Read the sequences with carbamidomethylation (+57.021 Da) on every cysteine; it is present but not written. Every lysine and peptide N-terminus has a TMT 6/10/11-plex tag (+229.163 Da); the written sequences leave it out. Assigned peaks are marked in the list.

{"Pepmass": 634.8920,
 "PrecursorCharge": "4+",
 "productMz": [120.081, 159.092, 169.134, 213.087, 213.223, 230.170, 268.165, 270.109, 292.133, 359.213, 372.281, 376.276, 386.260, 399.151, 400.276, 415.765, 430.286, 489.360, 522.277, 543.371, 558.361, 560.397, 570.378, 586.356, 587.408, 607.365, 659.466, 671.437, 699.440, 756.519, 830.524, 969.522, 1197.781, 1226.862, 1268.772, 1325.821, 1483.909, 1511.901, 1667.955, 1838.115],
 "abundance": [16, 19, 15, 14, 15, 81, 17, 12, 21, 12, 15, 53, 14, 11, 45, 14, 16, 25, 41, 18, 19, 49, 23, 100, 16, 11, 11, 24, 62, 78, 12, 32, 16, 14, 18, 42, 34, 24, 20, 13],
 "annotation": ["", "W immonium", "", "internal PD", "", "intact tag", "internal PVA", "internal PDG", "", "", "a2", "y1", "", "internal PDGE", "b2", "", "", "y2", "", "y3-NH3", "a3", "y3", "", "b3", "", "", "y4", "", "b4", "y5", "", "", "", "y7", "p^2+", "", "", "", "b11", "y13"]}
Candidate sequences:
1) GIWIPDGENVKIPVAIK [99%]
PTMs: only the fixed ones
Bonds covered: 10 of 16
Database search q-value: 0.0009
Source protein: Receptor tyrosine-protein kinase erbB-2 (ERBB2, P04626)
Precursor neutral mass: 2535.539 Da

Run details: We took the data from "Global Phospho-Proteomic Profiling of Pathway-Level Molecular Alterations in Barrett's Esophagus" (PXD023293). In terms of species, the sample is from Homo sapiens. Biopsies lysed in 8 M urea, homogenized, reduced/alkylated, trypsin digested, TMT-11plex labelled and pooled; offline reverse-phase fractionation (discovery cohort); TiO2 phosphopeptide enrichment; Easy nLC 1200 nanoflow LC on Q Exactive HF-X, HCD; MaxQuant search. Sample details: material: esophageal biopsy; multiplexed: Barrett's esophagus, paired adjacent normal and non-Barrett's control biopsies. Digestion enzyme: trypsin. The experiment used Q Exactive HF-X as its mass spectrometer. Multiply charged fragments may be listed at their singly charged m/z, since the data were charge-deconvoluted.